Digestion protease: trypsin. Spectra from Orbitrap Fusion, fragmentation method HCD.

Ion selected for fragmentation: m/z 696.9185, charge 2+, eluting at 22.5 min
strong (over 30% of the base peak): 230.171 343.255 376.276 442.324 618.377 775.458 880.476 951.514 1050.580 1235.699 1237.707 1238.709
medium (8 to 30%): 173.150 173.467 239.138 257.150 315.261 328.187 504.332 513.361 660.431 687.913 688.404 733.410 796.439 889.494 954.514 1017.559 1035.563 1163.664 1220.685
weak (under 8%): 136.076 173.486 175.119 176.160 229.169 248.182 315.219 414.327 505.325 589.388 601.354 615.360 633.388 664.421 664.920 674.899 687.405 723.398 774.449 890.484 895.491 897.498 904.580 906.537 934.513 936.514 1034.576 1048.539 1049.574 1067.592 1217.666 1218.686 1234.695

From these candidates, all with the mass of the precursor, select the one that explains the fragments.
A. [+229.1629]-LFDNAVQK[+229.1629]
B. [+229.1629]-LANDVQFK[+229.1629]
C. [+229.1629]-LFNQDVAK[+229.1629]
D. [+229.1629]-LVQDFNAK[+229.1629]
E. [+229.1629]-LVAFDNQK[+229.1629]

Option E. Counting the matched b and y ions gives 6 for A, 4 for B, 4 for C, 6 for D and 14 for E.

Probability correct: 0.99
Ion assignments: 230.171 -> intact tag | 618.377 -> y3 | 343.255 -> b1 | 1050.580 -> y7 | 951.514 -> y6 | 775.458 -> b5 | 376.276 -> y1 | 442.324 -> b2 | 880.476 -> y5 | 513.361 -> b3 | 688.404 -> p-NH3(2+) | 733.410 -> y4 | 315.261 -> a1 | 504.332 -> y2 | 687.913 -> p-H2O(2+) | 889.494 -> b6 | 660.431 -> b4 | 1017.559 -> b7 | 601.354 -> y3-NH3 | 414.327 -> a2